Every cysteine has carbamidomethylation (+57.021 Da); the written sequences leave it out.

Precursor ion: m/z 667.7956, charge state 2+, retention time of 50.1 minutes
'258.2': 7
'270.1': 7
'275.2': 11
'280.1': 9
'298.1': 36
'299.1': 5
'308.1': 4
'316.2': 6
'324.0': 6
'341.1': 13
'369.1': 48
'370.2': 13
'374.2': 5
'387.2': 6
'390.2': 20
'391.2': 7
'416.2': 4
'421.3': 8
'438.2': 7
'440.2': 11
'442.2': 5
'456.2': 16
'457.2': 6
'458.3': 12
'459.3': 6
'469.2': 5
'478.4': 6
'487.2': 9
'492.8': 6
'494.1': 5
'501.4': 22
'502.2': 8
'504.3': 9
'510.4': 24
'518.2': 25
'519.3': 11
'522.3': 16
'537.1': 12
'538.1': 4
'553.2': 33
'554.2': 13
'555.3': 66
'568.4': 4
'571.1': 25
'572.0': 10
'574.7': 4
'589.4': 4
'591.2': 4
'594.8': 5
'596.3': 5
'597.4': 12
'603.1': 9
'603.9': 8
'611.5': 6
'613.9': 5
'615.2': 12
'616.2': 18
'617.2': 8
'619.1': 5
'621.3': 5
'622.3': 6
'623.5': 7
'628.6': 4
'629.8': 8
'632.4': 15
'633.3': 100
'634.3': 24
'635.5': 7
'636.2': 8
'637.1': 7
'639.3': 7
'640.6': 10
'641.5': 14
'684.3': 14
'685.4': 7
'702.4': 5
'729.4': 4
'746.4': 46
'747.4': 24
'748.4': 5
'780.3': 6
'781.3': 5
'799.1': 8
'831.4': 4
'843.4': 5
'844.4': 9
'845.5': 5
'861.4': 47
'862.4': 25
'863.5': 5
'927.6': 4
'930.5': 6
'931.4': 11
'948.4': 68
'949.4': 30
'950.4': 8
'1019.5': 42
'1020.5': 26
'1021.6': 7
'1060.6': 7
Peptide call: EWASDLN[Deamidated]QDQK [0.65]; alternatively EWASDLNQ[Deamidated]DQK [0.30]
Protein: Uncharacterized protein (mhp493, Q600G2) | Organism: Mesomycoplasma hyopneumoniae | Neutral mass: 1333.577 Da
Identified fragments (best match): y2-NH3 at 258.2; y2 at 275.2; b2-H2O at 298.1; b2 at 316.2; b3-H2O at 369.1; b3-H2O isotope at 370.2; b3 at 387.2; y3 at 390.2; y3 isotope at 391.2; b4-H2O at 456.2; b4-H2O isotope at 457.2; y9(2+) at 510.4; y4 at 518.2; y4 isotope at 519.3; b5-H2O at 571.1; b5-H2O isotope at 572.0; y5 at 633.3; y5 isotope at 634.3; b6-H2O at 684.3; b6-H2O isotope at 685.4; b6 at 702.4; y6-NH3 at 729.4; y6 at 746.4; y6 isotope at 747.4; y7-H2O at 843.4; y7 at 861.4; y7 isotope at 862.4; y8-NH3 at 931.4; y8 at 948.4; y8 isotope at 949.4; y9 at 1019.5; y9 isotope at 1020.5; b9 at 1060.6

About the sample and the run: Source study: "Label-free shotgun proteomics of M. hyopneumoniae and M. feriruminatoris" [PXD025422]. Organisms in this study: Mesomycoplasma hyopneumoniae 232 and Mycoplasma feriruminatoris. Recorded for this sample: strain: 232; material: cells; medium: Hayflick medium without glucose with 0.5% sodium pyruvate; time: 48 h growth. Proteins were cut into peptides with trypsin. The instrument was LTQ Orbitrap Velos, and the fragmentation method was CID. The fragment scans are low resolution (about ±0.5 m/z).